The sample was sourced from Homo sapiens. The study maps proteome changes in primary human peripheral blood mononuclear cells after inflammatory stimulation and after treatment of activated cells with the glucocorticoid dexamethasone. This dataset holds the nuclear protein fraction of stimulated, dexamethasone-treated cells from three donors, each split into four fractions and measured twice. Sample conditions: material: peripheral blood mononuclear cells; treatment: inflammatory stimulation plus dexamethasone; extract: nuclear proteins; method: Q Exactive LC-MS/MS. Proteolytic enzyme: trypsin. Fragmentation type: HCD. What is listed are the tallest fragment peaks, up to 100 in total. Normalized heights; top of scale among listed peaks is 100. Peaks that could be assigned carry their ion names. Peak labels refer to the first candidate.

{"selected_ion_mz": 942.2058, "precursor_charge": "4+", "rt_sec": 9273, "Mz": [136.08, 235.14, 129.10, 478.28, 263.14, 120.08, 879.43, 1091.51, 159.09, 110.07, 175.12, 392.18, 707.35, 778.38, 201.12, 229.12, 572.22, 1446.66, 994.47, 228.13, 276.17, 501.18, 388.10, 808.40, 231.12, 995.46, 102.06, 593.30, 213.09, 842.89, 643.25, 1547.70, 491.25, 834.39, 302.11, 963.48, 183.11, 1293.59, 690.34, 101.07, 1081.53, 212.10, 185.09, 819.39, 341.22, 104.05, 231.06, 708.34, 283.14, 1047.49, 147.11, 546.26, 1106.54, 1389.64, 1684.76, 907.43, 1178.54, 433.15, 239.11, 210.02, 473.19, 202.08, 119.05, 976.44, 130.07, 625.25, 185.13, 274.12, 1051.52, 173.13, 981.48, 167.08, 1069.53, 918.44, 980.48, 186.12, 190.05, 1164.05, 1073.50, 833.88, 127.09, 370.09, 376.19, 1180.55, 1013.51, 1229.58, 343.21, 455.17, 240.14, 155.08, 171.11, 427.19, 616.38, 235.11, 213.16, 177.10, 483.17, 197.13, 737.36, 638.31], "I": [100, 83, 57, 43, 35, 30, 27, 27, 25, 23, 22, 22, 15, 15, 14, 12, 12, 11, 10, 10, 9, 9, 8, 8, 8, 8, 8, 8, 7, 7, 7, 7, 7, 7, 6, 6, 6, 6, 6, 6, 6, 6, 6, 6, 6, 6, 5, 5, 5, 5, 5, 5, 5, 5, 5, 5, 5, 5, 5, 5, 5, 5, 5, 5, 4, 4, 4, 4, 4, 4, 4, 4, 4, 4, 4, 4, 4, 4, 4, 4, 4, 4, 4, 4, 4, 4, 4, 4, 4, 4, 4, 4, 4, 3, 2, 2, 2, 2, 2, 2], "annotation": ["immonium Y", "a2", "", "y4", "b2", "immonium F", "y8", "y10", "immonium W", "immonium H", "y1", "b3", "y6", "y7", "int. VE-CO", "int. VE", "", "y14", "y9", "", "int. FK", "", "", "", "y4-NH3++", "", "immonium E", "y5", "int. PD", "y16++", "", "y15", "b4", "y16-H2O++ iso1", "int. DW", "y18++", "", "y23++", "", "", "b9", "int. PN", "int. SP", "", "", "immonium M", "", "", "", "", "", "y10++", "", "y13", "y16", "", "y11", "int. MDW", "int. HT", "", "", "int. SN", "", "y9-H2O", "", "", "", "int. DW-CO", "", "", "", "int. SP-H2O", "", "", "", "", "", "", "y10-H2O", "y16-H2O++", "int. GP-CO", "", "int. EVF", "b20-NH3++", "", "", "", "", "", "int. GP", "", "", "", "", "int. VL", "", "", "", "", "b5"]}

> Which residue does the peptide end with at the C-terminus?
Arginine [R].

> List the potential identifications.
YVEVFKSNNVEMDWVLKHTGPNSPDTANDGFVR
Estimated confidence: 99%